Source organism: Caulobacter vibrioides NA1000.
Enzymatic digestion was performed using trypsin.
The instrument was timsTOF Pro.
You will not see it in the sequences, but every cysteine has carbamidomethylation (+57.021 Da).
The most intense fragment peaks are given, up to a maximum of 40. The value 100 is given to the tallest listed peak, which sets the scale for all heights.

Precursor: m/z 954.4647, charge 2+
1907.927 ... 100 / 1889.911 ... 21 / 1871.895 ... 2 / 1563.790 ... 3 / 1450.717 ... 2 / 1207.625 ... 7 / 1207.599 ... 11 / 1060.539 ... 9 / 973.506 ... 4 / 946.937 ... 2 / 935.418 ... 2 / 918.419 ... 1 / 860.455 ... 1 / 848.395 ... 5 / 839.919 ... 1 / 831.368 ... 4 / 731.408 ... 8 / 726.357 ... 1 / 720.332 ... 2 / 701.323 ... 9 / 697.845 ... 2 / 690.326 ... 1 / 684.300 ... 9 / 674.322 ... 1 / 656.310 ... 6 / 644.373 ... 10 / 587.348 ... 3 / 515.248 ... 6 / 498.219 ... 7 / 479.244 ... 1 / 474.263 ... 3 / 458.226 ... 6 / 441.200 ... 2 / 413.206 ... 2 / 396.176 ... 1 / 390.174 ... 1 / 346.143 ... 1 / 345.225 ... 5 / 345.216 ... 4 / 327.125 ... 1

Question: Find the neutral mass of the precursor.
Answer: 1906.915 Da, from (m/z − 1.00728) × 2.

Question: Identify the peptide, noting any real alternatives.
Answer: QTDLGWFSNQSGLEAVR
Chance of being right: 99%

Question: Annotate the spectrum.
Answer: b3-H2O = 327.13, y3 = 345.23, b4-NH3 = 441.20, b4 = 458.23, y4 = 474.26, b5-NH3 = 498.22, b5 = 515.25, y5 = 587.35, y6 = 644.37, b6-NH3 = 684.30, b6 = 701.32, y7 = 731.41, b7-NH3 = 831.37, y15 2+ = 839.92, b7 = 848.40, b8 = 935.42, y9 = 973.51, y10 = 1060.54, y11 = 1207.60, y13 = 1450.72, y14 = 1563.79, prec = 1907.93

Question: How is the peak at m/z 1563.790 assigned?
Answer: m/z 1563.790 represents y14, namely the last 14 residues (LGWFSNQSGLEAVR), charge 1+.